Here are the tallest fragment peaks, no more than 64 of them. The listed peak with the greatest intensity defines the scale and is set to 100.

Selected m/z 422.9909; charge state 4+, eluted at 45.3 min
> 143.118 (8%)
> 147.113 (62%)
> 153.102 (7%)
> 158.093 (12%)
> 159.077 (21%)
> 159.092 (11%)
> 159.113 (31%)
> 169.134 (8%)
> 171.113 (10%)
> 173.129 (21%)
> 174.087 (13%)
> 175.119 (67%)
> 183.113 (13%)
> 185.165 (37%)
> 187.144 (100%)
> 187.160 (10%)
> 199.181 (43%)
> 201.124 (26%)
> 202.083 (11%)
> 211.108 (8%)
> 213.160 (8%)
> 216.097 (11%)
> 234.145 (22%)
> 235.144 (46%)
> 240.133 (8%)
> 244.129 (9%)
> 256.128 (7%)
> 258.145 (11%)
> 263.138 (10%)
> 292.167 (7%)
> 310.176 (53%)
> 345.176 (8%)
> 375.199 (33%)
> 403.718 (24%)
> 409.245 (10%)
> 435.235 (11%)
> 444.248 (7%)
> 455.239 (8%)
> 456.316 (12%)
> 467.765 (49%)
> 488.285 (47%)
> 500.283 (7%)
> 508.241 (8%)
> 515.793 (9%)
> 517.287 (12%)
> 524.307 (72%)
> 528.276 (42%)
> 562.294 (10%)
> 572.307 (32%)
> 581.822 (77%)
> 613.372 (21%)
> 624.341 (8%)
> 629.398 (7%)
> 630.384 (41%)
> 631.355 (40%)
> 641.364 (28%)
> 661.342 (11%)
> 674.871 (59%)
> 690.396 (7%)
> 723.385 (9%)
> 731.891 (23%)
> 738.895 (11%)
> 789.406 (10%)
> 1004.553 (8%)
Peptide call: IINSVDIKQSRPYR (confidence 99%)
Elemental formula: C74H125N23O22; Calculated mass: 1687.9370 Da; Bond coverage: 9 of 13; From protein: WD repeat-containing protein 1 (WDR1, F6Z8W0); Position in protein: 148-161; Protein's organism: Equus caballus; Neutral mass: 1687.934 Da; Order not fixed by the main ion series: Q9-R11, P12-Y13
Peak identities: y1-NH3 = 158.09; y1 = 175.12; a2 = 199.18; y6^2 = 403.72; y3 = 435.24; y7^2 = 467.77; y8-NH3^2 = 515.79; y8^2 = 524.31; y9^2 = 581.82; b6-H2O = 624.34; y10^2 = 631.36; y5-NH3 = 661.34; y11^2 = 674.87; y12-NH3^2 = 723.39; y12^2 = 731.89; y6-NH3 = 789.41

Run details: Sample from Equus caballus. Digestion: trypsin. Fragmentation type: HCD.